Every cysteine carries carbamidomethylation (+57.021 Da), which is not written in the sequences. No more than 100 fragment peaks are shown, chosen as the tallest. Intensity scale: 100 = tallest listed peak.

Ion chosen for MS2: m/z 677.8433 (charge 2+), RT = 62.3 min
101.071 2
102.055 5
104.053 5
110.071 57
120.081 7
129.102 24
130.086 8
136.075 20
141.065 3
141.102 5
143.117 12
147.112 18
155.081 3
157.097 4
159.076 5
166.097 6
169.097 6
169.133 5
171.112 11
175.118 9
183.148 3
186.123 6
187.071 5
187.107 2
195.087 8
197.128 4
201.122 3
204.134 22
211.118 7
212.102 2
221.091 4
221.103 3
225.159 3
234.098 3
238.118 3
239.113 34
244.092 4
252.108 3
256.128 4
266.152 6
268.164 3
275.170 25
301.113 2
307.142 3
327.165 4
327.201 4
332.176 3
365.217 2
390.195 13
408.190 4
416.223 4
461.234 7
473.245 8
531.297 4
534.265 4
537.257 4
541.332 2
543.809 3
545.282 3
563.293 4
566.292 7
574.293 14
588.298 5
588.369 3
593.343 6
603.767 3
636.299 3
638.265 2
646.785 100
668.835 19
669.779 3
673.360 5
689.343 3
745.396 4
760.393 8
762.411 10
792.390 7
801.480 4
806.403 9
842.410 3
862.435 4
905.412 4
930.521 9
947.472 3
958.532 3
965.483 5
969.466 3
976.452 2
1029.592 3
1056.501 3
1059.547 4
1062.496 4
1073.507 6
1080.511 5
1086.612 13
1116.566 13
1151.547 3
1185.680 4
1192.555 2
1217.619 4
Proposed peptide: HTGPGILSMAN[Deamidated]AGK
Posterior probability: 99%
Chemical formula: C57H95N17O19S; Matched intensity: 42%
Explained peaks: 110.071 (immonium H); 239.113 (b2); 275.170 (y3); 129.102 (y1-H2O); 204.134 (y2); 668.835 (prec-H2O++); 147.112 (y1); 1116.566 (y12); 390.195 (y4); 130.086 (y1-NH3); 461.234 (y5); 211.118 (a2); 792.390 (y8); 186.123 (y2-H2O); 104.053 (immonium M); 1080.511 (b11); 965.483 (b10); 1217.619 (y13); 1059.547 (y11); 745.396 (b8-H2O); 1062.496 (b11-H2O); 256.128 (internal TGP); 563.293 (b6); 244.092 (internal N[Deamidated]AG); 268.164 (internal PGI); 545.282 (b6-H2O); 947.472 (b10-H2O); 221.103 (b2-H2O); 1151.547 (b12); 238.118 (internal TGP-H2O); 212.102 (internal GPG); 187.107 (y2-NH3)

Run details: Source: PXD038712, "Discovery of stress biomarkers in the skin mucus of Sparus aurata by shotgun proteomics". In terms of species, the sample is from Sparus aurata. The sample: material: skin mucus; treatment: hypoxia. Protease for the digest: trypsin. Recorded on Q Exactive.